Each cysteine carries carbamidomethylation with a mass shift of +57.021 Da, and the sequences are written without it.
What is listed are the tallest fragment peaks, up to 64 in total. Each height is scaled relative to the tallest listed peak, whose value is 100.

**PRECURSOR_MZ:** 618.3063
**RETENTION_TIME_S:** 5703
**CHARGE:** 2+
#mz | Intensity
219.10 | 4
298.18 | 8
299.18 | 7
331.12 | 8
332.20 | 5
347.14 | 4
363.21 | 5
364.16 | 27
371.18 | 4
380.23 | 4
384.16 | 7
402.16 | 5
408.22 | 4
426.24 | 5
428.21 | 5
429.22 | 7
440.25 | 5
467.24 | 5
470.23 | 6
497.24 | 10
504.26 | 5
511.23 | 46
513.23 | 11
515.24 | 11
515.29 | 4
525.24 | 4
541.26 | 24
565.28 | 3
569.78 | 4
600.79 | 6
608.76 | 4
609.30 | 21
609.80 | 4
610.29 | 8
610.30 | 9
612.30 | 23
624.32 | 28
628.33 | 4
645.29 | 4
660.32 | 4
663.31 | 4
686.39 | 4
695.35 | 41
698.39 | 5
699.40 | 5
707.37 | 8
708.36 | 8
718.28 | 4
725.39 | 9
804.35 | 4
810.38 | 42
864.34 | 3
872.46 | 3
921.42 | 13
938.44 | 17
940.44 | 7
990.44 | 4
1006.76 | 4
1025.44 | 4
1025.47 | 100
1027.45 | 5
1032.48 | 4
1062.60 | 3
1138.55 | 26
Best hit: PLSQDALFCGK - 0.99
Modifications: only the fixed ones; Molecular formula: C54H86N14O17S; Precursor error: -2.9 ppm; Intensity explained: 71%; Backbone bonds with an ion: 9 of 10; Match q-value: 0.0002; Neutral mass: 1234.598 Da; Peptide ends: one end was not made by the enzyme; Order taken from the database: G10-K11
Ion assignments: 364.16 -> y3, 511.23 -> y4, 624.32 -> y5, 695.35 -> y6, 810.38 -> y7, 938.44 -> y8, 1025.47 -> y9, 1138.55 -> y10, 569.78 -> y10^2+, 298.18 -> b3, 426.24 -> b4, 541.26 -> b5, 612.30 -> b6, 725.39 -> b7, 872.46 -> b8, 1032.48 -> b9, 347.14 -> y3-NH3, 921.42 -> y8-NH3, 408.22 -> b4-H2O, 707.37 -> b7-H2O, 708.36 -> b7-NH3, 609.30 -> precursor-H2O^2+, 609.80 -> precursor-NH3^2+, 331.12 -> SQD internal, 332.20 -> ALF internal, 402.16 -> SQDA internal, 428.21 -> QDAL internal

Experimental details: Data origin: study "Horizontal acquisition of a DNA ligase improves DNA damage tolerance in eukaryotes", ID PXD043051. Sample organism: Adineta vaga. The proteins were cleaved with trypsin. The mass spectrometer was timsTOF Pro.